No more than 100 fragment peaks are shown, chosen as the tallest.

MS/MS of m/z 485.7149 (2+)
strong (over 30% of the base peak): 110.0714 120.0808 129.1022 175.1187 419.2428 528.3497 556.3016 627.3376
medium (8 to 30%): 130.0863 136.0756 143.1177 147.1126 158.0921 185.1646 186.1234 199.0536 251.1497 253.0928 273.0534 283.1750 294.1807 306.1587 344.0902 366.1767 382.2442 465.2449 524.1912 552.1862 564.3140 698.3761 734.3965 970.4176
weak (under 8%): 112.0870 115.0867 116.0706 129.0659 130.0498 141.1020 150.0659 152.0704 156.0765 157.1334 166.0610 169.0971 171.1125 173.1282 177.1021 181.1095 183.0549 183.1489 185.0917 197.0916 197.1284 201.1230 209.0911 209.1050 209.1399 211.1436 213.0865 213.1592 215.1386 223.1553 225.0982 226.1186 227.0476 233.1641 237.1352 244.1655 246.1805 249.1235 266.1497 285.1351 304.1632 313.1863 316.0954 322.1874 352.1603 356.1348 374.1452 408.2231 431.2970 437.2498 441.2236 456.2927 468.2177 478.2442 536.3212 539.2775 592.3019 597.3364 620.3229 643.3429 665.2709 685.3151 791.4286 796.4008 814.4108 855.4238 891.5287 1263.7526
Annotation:
- 110.0714: imm(H)
- 112.0870: imm(R-17)
- 158.0921: y1-17
- 175.1187: y1
- 273.0534: b2
- 306.1587: y2
- 316.0954: a3
- 322.1874: internal-AHL
- 344.0902: b3
- 419.2428: y3
- 524.1912: a5
- 539.2775: y4-17
- 552.1862: b5
- 556.3016: y4
- 627.3376: y5
- 665.2709: b6
- 698.3761: y6
- 970.4176: precursor
Leading candidate: C[Pyro-carbamidomethyl]EAAHLMR (likely, 75%)
Observed mass: 969.415 Da

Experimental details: Species listed for the study: Spodoptera frugiperda and Trichoplusia ni. Sample details: strain: Sf21; material: cells; extract: tryptic peptides, high pH reversed-phase prefractionated; method: MaxQuant Andromeda peak list, HCD FTMS. The sample was digested using trypsin. Where isotope peaks gave a fragment's charge, it was converted to its singly charged m/z.